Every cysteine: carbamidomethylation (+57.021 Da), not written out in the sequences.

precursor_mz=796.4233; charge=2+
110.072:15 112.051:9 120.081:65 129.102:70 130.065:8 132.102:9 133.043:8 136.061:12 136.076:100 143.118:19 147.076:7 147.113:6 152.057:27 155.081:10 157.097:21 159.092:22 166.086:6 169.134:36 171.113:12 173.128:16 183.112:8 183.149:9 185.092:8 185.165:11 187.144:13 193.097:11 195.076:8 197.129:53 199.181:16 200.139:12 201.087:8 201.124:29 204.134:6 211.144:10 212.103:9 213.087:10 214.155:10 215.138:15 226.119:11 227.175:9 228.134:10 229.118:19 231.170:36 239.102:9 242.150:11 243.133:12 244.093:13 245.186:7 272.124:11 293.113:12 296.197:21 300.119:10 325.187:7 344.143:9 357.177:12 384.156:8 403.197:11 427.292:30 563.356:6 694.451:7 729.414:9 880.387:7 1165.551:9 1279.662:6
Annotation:
- y1 +L, 132.102
- y2 +V, 231.170
- y4 +PV, 427.292
- y7 +GPL, 694.451
- b3 +GYY, 384.156
- b11, 1165.551
- b8-18, 880.387
- a2, 193.097
- internal PVV, 296.197
- immonium Y, 136.076
Proposed peptides:
#1 GYYEQTGVGPLPVVL - 70%
Precursor neutral mass: 1590.832 Da

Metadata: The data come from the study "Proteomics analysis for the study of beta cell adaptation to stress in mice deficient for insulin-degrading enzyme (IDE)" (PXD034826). Sample from Mus musculus. Conditions of this sample: strain: NOD; material: pancreatic islets. Enzymatic digestion was performed using trypsin. Run on timsTOF. The peak lists were processed by MaxQuant, which moves fragments of known charge to their 1+ m/z.